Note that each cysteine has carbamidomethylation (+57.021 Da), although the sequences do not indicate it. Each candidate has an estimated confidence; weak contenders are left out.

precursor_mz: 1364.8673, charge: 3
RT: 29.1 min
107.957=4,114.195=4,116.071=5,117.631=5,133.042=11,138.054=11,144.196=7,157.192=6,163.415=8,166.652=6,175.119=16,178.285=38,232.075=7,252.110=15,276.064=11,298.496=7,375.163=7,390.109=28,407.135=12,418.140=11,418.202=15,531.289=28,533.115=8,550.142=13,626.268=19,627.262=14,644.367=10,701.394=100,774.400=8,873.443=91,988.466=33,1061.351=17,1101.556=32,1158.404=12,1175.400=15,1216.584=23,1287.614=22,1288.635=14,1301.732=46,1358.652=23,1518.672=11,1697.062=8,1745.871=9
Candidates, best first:
1) CDNCPYNHNPDQADTDNNGEGDACAADIDGDGILNER [highly likely]
Mods: only the fixed ones; Calculated mass: 4091.5824 Da; Mass error: -0.6 ppm; Share of listed intensity explained: 72%; Backbone bonds with an ion: 17 of 36; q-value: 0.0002; Protein match: Thrombospondin-1 (THBS1, P07996); Neutral mass: 4091.580 Da
Peak identities: 175.119 y1+, 418.202 y3+, 531.289 y4+, 644.367 y5+, 701.394 y6+, 873.443 y8+, 988.466 y9+, 1101.556 y10+, 1216.584 y11+, 1287.614 y12+, 1358.652 y13+, 1518.672 y14+, 276.064 b2+, 390.109 b3+, 550.142 b4+, 1061.351 b8+, 1175.400 b9+, 533.115 b4-NH3+, 133.042 a1+, 232.075 internal AC, 252.110 internal NH, 375.163 internal PYN, 418.140 internal DACA, 626.268 internal PYNHN

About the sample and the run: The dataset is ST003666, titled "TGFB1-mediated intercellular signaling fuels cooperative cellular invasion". The sample analysed here came from Homo sapiens. The study asks how leader and follower cell subpopulations, isolated from a collectively invading cancer cell population by image-guided selection (SaGA), communicate during cooperative invasion. Conditioned media from the two subpopulations were compared by label-free proteomics to define differences in their secreted proteins. Experimental condition: material: conditioned medium; strain: follower subpopulation. For digestion, trypsin was used. Recorded with HCD fragmentation (instrument: Thermo Orbitrap Fusion Lumos Tribrid).